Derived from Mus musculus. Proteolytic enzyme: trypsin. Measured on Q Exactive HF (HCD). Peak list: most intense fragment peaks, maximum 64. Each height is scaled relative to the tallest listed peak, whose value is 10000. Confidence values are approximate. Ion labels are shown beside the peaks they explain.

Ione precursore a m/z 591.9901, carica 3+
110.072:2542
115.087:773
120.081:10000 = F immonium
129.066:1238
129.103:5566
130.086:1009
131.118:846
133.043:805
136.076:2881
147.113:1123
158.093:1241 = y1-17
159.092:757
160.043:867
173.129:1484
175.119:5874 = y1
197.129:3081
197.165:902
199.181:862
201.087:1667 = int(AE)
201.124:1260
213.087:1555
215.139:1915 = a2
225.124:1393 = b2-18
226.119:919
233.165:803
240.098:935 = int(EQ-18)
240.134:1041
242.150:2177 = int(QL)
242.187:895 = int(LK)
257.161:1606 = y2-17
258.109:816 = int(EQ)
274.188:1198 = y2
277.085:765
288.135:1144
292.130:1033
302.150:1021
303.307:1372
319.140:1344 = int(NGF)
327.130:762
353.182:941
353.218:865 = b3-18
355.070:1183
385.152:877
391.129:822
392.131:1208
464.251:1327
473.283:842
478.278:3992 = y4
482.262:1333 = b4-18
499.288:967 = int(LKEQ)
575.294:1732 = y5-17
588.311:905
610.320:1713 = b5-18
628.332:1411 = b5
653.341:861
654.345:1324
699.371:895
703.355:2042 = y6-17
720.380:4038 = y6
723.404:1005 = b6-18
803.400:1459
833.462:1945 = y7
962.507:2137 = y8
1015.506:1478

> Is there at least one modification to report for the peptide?
Nope.

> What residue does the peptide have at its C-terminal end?
Arginine (R)

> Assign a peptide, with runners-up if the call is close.
  ELKEQLAELQNGFVR | 0.99

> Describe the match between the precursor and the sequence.
Computed m/z 591.9880, giving +3.6 ppm error.

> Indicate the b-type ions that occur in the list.
b5.

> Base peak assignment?
m/z 120.081 is assigned as F immonium, that is, the immonium ion of phenylalanine.